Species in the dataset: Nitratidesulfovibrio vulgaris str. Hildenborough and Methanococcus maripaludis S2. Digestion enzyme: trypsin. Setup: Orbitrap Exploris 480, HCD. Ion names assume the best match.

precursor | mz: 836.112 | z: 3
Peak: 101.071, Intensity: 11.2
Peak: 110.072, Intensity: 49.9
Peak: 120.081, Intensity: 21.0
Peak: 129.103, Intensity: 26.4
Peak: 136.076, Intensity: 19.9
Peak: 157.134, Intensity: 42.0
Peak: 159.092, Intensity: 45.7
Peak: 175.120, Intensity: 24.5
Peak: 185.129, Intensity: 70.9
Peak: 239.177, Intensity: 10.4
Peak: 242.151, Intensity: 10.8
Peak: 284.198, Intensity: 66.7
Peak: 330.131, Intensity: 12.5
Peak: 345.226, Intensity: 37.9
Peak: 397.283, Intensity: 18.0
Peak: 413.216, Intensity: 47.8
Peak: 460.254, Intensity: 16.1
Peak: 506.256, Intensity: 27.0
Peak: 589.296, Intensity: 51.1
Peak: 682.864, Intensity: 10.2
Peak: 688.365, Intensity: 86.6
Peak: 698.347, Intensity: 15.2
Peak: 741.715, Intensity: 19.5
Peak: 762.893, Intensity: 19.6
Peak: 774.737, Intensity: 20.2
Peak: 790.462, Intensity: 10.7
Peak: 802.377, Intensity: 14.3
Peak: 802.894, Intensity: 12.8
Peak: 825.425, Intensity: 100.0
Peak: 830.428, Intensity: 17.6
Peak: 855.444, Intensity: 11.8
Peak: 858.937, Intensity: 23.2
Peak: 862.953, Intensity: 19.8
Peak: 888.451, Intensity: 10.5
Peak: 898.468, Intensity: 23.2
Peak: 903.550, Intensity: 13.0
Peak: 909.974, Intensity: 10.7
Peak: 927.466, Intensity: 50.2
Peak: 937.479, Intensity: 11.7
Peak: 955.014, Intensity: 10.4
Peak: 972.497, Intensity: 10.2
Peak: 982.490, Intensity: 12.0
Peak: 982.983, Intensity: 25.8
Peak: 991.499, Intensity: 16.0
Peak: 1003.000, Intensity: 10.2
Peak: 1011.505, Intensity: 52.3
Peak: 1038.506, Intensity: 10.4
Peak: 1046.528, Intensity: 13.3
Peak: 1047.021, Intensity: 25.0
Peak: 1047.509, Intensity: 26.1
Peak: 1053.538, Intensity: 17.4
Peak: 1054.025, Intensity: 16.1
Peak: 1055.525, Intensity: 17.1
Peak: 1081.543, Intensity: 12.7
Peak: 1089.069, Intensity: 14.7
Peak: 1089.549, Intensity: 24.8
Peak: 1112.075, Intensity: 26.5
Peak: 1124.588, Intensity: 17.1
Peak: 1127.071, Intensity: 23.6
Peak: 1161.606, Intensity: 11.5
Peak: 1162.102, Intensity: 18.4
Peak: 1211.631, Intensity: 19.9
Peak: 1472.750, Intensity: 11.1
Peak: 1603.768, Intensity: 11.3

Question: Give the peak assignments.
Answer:
- y7, 825.425
- y6, 688.365
- b2, 185.129
- b3, 284.198
- y8, 1011.505
- y5, 589.296
- y15^2, 927.466
- H immonium, 110.072
- y7^2, 413.216
- W immonium, 159.092
- a2, 157.134
- y3, 345.226
- y8^2, 506.256
- y18^2, 1112.075
- y16-NH3^2, 982.983
- y17-NH3^2, 1047.021
- y1, 175.120
- y14^2, 858.937
- F immonium, 120.081
- y19^3, 774.737
- y10, 1211.631
- y18^3, 741.715
- y19^2 iso1, 1162.102
- b4, 397.283
- p-NH3^3, 830.428
- y17^2, 1055.525
- y9, 1124.588
- y4, 460.254
- y16^2, 991.499
- y17-H2O^2, 1046.528
- b8, 903.550
- b18^2, 1081.543
- y16-H2O^2, 982.490
- y19^2, 1161.606
- y13, 1603.768
- Q immonium, 101.071
- y12, 1472.750
- internal LQ, 242.151
- b7, 790.462
- b15^2, 909.974
- b12-H2O^2, 682.864

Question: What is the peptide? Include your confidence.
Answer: ALVLQQHLMNFSLWHVEDVAR, very strong, 99%